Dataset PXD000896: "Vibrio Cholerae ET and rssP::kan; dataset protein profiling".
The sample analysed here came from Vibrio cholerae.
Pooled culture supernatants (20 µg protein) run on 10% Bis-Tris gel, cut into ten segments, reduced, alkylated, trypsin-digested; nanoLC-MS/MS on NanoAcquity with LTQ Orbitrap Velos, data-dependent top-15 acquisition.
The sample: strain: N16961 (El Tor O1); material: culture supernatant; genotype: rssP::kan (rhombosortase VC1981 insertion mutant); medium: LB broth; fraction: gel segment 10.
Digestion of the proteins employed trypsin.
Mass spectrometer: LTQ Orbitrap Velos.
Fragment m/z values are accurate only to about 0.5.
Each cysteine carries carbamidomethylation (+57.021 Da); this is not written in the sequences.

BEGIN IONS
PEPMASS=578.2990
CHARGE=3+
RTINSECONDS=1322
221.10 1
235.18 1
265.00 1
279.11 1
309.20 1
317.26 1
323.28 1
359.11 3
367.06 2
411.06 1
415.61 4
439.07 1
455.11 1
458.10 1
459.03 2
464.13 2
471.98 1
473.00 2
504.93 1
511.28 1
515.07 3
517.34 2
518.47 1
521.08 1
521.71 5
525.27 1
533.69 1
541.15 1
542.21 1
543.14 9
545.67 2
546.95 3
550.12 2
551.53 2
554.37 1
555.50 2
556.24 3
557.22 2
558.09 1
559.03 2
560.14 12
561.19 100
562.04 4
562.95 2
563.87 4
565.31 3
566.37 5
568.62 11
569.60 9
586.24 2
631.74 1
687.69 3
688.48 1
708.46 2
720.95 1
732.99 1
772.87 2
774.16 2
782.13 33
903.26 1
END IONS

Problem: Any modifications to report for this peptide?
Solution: No, there is none to report.

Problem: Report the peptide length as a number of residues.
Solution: 15 residues long.

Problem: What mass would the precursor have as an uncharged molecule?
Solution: Evaluating 3 × (m/z − 1.00728) gives 1731.875 Da.

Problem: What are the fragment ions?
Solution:
359.11 y3
415.61 y7(2+)
708.46 y12(2+)
782.13 y13(2+)
774.16 b7
687.69 b12(2+)
565.31 b10-H2O(2+)

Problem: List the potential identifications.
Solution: AVFSMHTEPFNIIAR
Reliability: 99%